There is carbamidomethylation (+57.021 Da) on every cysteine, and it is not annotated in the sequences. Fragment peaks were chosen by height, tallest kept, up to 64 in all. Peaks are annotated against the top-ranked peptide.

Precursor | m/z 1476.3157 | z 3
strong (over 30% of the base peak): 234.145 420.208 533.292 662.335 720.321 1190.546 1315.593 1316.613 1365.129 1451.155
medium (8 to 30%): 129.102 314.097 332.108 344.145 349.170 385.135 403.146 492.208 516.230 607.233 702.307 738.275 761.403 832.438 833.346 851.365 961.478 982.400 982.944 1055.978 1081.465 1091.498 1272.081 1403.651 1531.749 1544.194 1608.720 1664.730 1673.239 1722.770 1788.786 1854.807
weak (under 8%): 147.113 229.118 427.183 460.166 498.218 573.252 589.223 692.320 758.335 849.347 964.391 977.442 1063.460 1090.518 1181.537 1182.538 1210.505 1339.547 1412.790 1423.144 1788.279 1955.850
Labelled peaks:
  147.11 y1 +K
  234.15 y2 +S
  349.17 y3 +D
  420.21 y4 +A
  533.29 y5 +L
  662.34 y6 +E
  761.40 y7 +V
  832.44 y8 +A
  961.48 y9 +E
  1090.52 y10 +E
  1316.61 y12 +PE
  1403.65 y13 +S
  1531.75 y14 +K
  1055.98 y19²⁺
  1091.50 y20²⁺ +A
  1190.55 y22²⁺ +PT
  1272.08 y23²⁺ +Y
  1315.59 y24²⁺ +S
  1365.13 y25²⁺ +V
  1451.16 y27²⁺ +GD
  1544.19 y28²⁺ +W
  1608.72 y29²⁺ +E
  1673.24 y30²⁺ +E
  1722.77 y31²⁺ +V
  1788.28 y32²⁺ +M
  1955.85 y35²⁺ +GFM
  229.12 b2 +LD
  344.15 b3 +D
  516.23 b5 +TA
  573.25 b6 +G
  720.32 b7 +F
  851.37 b8 +M
  982.40 b9 +M
  1081.47 b10 +V
  1210.51 b11 +E
  1339.55 b12 +E
  129.10 y1-H2O
  1181.54 y22-H2O²⁺
  1664.73 y30-NH3²⁺
  427.18 b4-H2O
  498.22 b5-H2O
  702.31 b7-H2O
  833.35 b8-H2O
  964.39 b9-H2O
  1063.46 b10-H2O
  692.32 a7
  314.10 DDT-H2O internal
  332.11 DDT internal
  403.15 DDTA internal
  1788.79 y32²⁺ 13C
Call: LDDTAGFMMVEEWGDVSYPTAFGMEDKSPEEEAVELADSK selected as M+1 (confidence 90%)
Calculated monoisotopic mass: 4424.9175 Da
Order not fixed by the main ion series: L1-D2, T4-A5, G14-D15, P19-T20, F22-D26, P29-E30

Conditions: Sample details: organism: microbial mat metagenome (Epsilon- and Gammaproteobacteria); material: filamentous microbial biofilm; setting: shallow-water marine gas vent, about 3 m depth; extract: total protein, Laemmli buffer and urea, in-gel trypsin digest; method: label-free nanoLC-MS/MS, C18, Q Exactive HF, data-dependent acquisition. For digestion, trypsin was used.